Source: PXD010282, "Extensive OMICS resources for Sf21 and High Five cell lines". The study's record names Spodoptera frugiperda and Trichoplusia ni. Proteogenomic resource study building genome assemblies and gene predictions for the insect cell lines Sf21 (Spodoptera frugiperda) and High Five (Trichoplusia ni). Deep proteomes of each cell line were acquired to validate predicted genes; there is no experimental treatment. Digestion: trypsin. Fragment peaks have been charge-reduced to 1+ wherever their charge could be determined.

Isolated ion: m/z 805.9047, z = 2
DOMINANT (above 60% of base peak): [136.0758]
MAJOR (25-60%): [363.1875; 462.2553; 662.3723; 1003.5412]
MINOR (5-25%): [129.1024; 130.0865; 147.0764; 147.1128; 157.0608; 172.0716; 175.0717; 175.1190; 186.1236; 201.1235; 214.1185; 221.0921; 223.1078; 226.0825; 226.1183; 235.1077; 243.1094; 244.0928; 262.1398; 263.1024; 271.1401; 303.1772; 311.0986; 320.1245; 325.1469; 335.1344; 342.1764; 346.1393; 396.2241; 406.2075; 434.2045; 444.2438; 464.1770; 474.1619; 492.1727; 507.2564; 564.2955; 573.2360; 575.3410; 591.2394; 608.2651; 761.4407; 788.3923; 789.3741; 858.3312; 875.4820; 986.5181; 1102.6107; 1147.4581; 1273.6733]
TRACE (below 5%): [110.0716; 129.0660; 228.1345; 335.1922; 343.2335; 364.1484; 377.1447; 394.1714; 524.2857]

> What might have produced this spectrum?
SSYGNVQNVSIVTDK [99%]

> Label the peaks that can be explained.
129.1024 → y1-H2O
130.0865 → y1-NH3
136.0758 → Imm-Y
147.0764 → a2
147.1128 → y1
157.0608 → b2-H2O
172.0716 → internal GN
175.0717 → b2
186.1236 → internal NV-CO
201.1235 → internal SI
214.1185 → internal NV
221.0921 → internal YG
228.1345 → internal VQ
243.1094 → internal QN
262.1398 → y2
271.1401 → internal GNV
320.1245 → b3-H2O
335.1344 → internal YGN
342.1764 → internal NVQ
363.1875 → y3
377.1447 → b4-H2O
434.2045 → internal YGNV
444.2438 → y4-H2O
462.2553 → y4
492.1727 → b5-NH3
575.3410 → y5
591.2394 → b6-NH3
608.2651 → b6
662.3723 → y6
761.4407 → y7
875.4820 → y8
986.5181 → y9-NH3
1003.5412 → y9
1102.6107 → y10
1273.6733 → y12

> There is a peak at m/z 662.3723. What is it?
Ion y6 is the peak at m/z 662.3723: the last 6 residues (SIVTDK), charge 1+.

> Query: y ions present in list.
y1, y2, y3, y4, y5, y6, y7, y8, y9, y10 and y12.